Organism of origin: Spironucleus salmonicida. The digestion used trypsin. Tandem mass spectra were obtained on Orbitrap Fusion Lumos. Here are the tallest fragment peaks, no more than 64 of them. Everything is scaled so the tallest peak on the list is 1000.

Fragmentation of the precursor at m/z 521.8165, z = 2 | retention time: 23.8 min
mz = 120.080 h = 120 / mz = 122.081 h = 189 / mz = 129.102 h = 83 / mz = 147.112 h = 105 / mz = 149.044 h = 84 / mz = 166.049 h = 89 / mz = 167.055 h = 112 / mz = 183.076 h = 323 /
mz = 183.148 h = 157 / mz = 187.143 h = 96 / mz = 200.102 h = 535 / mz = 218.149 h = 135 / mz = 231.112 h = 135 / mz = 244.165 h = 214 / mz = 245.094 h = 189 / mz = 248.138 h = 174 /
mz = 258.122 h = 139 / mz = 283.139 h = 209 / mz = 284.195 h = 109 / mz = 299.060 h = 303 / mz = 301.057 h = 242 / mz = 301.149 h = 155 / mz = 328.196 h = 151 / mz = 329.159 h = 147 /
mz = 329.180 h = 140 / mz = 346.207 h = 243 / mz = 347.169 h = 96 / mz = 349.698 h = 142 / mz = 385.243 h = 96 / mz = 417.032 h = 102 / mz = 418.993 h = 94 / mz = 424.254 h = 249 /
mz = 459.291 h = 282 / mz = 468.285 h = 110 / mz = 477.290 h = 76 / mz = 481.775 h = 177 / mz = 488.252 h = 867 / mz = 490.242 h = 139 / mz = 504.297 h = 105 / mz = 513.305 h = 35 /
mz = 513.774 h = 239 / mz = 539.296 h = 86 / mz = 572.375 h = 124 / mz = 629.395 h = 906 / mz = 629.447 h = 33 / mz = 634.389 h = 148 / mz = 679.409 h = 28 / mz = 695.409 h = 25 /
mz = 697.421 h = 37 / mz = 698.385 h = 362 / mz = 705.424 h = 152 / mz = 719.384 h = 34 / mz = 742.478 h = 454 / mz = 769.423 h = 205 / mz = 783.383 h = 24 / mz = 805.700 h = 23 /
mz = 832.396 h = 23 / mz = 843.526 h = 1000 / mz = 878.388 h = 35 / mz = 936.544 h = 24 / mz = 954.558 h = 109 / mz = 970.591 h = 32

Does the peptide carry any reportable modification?
None to report.

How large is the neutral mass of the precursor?
Computed: 1041.618 Da. Method: (m/z − 1.00728) × 2.

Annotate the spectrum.
y1 +K = 147.112; y2 +A = 218.149; y3 +Q = 346.207; y4 +I = 459.291; y5 +L = 572.375; y6 +G = 629.395; y7 +L = 742.478; y8 +T = 843.526; b2 +AQ = 200.102; b3 +T = 301.149; b7 = 697.421; y1-H2O = 129.102; y3-H2O = 328.196; y3-NH3 = 329.180; y9-NH3 = 954.558; y9-H2O 2+ = 477.290; b2-NH3 = 183.076; b3-H2O = 283.139; b7-H2O = 679.409; p-NH3 2+ = 513.305; internal LGL = 284.195; internal TLGL = 385.243

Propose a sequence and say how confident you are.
{"AQTLGLIQAK": "99%"}

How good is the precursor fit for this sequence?
Error in ppm: +0.2 (calculated m/z 521.8164).

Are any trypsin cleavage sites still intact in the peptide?
The peptide contains none.

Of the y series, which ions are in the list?
y1, y2, y3, y4, y5, y6, y7 and y8.

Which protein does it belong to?
Trichohyalin (SS50377_14980, V6LK84), residues 443 to 452.